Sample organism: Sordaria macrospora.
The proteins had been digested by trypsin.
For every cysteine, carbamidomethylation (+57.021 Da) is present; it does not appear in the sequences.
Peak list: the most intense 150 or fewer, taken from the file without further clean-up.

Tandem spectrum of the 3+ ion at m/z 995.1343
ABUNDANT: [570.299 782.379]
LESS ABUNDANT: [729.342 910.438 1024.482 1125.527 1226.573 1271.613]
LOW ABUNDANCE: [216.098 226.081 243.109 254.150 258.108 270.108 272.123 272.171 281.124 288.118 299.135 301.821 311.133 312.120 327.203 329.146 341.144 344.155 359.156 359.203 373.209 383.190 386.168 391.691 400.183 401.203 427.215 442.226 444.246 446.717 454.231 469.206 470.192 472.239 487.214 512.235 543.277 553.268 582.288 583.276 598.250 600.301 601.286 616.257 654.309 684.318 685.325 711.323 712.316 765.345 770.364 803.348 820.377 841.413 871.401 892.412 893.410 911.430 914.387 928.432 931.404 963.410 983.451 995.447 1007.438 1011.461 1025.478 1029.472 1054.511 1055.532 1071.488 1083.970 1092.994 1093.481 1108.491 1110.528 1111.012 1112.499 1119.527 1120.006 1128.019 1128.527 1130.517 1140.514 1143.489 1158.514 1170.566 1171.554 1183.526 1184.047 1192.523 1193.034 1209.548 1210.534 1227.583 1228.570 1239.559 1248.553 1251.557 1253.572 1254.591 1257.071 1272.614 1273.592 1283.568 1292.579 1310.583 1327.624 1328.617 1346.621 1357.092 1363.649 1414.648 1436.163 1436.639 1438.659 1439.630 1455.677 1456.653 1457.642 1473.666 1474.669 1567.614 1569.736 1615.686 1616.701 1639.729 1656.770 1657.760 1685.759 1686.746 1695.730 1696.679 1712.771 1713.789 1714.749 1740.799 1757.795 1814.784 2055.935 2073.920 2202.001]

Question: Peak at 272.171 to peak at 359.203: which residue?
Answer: The separation is 87.032, consistent with serine (S) at residue mass 87.032.

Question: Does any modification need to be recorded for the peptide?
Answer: Modifications to report: none.

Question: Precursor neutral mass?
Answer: It is 2982.381 Da, since (m/z − 1.00728) × 3 gives that value.

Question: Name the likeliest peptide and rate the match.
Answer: ISAEAQEPTKDTPSNSTTTNQPDPNSPR (secure)

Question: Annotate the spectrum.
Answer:
* 216.098 = internal TN
* 243.109 = internal NQ
* 254.150 = b3-H2O+
* 258.108 = internal QE
* 270.108 = internal SAE-H2O
* 272.123 = internal AEA
* 272.171 = y2+
* 281.124 = internal PSN-H2O
* 288.118 = internal SAE
* 299.135 = internal PSN
* 311.133 = internal EAQ-H2O
* 327.203 = internal PTK
* 329.146 = internal EAQ
* 341.144 = internal QPD
* 344.155 = internal TNQ
* 359.156 = internal SAEA
* 359.203 = y3+
* 373.209 = a4+
* 383.190 = b4-H2O+
* 386.168 = internal PSNS
* 391.691 = y7++
* 400.183 = internal AEAQ
* 401.203 = b4+
* 442.226 = internal PTKD
* 444.246 = a5+
* 446.717 = y8-H2O++
* 454.231 = b5-H2O+
* 472.239 = b5+
* 487.214 = internal PSNST
* 543.277 = internal PTKDT
* 553.268 = y5-NH3+
* 570.299 = y5+
* 582.288 = b6-H2O+
* 583.276 = b6-NH3+
* 600.301 = b6+
* 685.325 = y6+
* 711.323 = b7-H2O+
* 712.316 = b7-NH3+
* 729.342 = b7+
* 765.345 = y7-NH3+
* 782.379 = y7+
* 820.377 = b16-NH3++
* 893.410 = y8-NH3+
* 910.438 = y8+
* 928.432 = y26+++
* 1024.482 = y9+
* 1025.478 = y9+ isotope
* 1055.532 = b10+
* 1092.994 = b21-NH3++
* 1108.491 = y10-NH3+
* 1125.527 = y10+
* 1128.019 = y21++
* 1128.527 = y21++ isotope
* 1170.566 = b11+
* 1184.047 = y22-NH3++
* 1209.548 = y11-NH3+
* 1226.573 = y11+
* 1227.583 = y11+ isotope
* 1254.591 = b12-NH3+
* 1271.613 = b12+
* 1272.614 = b12+ isotope
* 1310.583 = y12-NH3+
* 1327.624 = y12+
* 1328.617 = y12+ isotope
* 1414.648 = y13+
* 1438.659 = b14-NH3+
* 1569.736 = b15+
* 1639.729 = b16-NH3+
* 1656.770 = b16+
* 1657.760 = b16+ isotope
* 1712.771 = y16+
* 1740.799 = b17-NH3+
* 2055.935 = b20-H2O+
* 2202.001 = b21+